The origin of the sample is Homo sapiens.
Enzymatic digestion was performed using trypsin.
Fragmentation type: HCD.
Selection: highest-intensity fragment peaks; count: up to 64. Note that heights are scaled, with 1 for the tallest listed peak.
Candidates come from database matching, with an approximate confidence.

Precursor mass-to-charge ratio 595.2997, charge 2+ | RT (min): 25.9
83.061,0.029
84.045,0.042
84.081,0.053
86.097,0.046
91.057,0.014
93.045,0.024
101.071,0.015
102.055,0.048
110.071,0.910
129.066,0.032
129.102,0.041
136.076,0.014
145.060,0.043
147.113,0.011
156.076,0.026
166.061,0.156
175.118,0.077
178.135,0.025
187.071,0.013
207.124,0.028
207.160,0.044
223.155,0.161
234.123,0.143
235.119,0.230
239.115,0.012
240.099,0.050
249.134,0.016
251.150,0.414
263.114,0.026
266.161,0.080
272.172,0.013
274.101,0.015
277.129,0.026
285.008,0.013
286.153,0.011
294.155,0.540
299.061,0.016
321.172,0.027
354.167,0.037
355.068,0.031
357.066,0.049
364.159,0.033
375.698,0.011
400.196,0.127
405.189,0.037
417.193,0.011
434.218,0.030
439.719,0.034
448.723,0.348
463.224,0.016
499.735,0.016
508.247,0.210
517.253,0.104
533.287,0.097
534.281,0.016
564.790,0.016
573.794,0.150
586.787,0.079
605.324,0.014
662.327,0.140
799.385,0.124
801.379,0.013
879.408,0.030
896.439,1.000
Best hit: (carb)-LHPHEVMQR 99%
Elemental formula: C50H80N18O14S; Calculated monoisotopic mass: 1188.5822 Da; Precursor error: +2.2 ppm; Share of listed intensity explained: 71%; Cleavages seen: 7 of 8; Taxon: Homo sapiens; Neutral mass: 1188.585 Da; Residues whose order the peaks leave open: M7-Q8
Matched peaks:
83.061,0.029 <?>
84.045,0.042 <imm E-H2O>
84.081,0.053 <?>
86.097,0.046 <imm L/I>
91.057,0.014 <?>
93.045,0.024 <?>
101.071,0.015 <imm Q>
102.055,0.048 <imm E>
110.071,0.910 <imm H>
129.066,0.032 <?>
129.102,0.041 <a1>
136.076,0.014 <?>
145.060,0.043 <?>
147.113,0.011 <?>
156.076,0.026 <?>
166.061,0.156 <?>
175.118,0.077 <y1>
178.135,0.025 <?>
187.071,0.013 <?>
207.124,0.028 <internal HP-CO>
207.160,0.044 <?>
223.155,0.161 <?>
234.123,0.143 <?>
235.119,0.230 <internal HP>
239.115,0.012 <?>
240.099,0.050 <?>
249.134,0.016 <?>
251.150,0.414 <?>
263.114,0.026 <?>
266.161,0.080 <a2>
272.172,0.013 <?>
274.101,0.015 <?>
277.129,0.026 <?>
285.008,0.013 <?>
286.153,0.011 <y2-NH3>
294.155,0.540 <b2>
299.061,0.016 <?>
321.172,0.027 <?>
354.167,0.037 <?>
355.068,0.031 <?>
357.066,0.049 <?>
364.159,0.033 <internal PHE>
375.698,0.011 <?>
400.196,0.127 <y6^2>
405.189,0.037 <?>
417.193,0.011 <y3-NH3>
434.218,0.030 <y3>
439.719,0.034 <y7-H2O^2>
448.723,0.348 <y7^2>
463.224,0.016 <?>
499.735,0.016 <?>
508.247,0.210 <b8^2>
517.253,0.104 <y8^2>
533.287,0.097 <y4>
534.281,0.016 <?>
564.790,0.016 <?>
573.794,0.150 <?>
586.787,0.079 <prec-NH3^2>
605.324,0.014 <?>
662.327,0.140 <y5>
799.385,0.124 <y6>
801.379,0.013 <?>
879.408,0.030 <y7-NH3>
896.439,1.000 <y7>